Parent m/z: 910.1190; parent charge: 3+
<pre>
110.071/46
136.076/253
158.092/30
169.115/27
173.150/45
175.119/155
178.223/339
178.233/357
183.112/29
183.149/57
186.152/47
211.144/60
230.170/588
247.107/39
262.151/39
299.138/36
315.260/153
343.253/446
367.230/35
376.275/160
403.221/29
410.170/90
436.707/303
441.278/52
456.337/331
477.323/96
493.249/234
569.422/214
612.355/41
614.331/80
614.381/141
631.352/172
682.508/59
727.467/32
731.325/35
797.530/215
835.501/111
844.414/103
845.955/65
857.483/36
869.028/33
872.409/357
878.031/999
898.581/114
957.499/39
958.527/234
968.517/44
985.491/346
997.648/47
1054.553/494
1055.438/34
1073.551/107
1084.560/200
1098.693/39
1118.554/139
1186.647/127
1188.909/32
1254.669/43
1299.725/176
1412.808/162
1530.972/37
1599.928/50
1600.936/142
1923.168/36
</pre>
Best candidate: (tmt)-HGW(kyn)EELVYYTVPLIQEM(ox)ESR - 35%; or none of these - 65%
Interpreted peaks:
110.07  immonium H
136.08  immonium Y
158.09  y1-NH3
175.12  y1
230.17  whole tag
262.15  y2
367.23  b1
436.71  b5++
493.25  b6++
614.33  b3
844.41  a5
872.41  b5
957.50  a6
985.49  b6
1054.55  y9-CH4SO
1084.56  b7
1118.55  y9
1254.67  y11-CH4SO

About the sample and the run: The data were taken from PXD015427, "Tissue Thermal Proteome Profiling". Sample species: Rattus norvegicus. The digestion used trypsin. Mass spectrometer Q Exactive, fragmentation HCD.